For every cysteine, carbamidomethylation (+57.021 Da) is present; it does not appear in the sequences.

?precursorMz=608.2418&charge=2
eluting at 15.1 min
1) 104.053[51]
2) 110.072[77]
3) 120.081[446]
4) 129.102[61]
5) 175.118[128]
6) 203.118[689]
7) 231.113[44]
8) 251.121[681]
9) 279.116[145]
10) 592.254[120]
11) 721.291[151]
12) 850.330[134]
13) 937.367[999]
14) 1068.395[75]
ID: FMSEEQCER
Assignment confidence: 99%
Formula: C48H74N14O19S2; Precursor mass error: -0.5 ppm; Matched intensity: 77%; Bonds covered: 6 of 8; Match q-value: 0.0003; Precursor neutral mass: 1214.469 Da; Stretches of unproven order: Q6-E8
Interpreted peaks:
- imm(M), 104.05
- imm(F), 120.08
- y1, 175.12
- a2, 251.12
- b2, 279.12
- y4, 592.25
- y5, 721.29
- y6, 850.33
- y7, 937.37
- y8, 1068.40

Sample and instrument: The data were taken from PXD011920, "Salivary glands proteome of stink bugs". Sample conditions: material: salivary glands (mature females); extract: soluble protein, trypsin digest. The sample was digested using trypsin. These spectra were measured on Q Exactive Plus.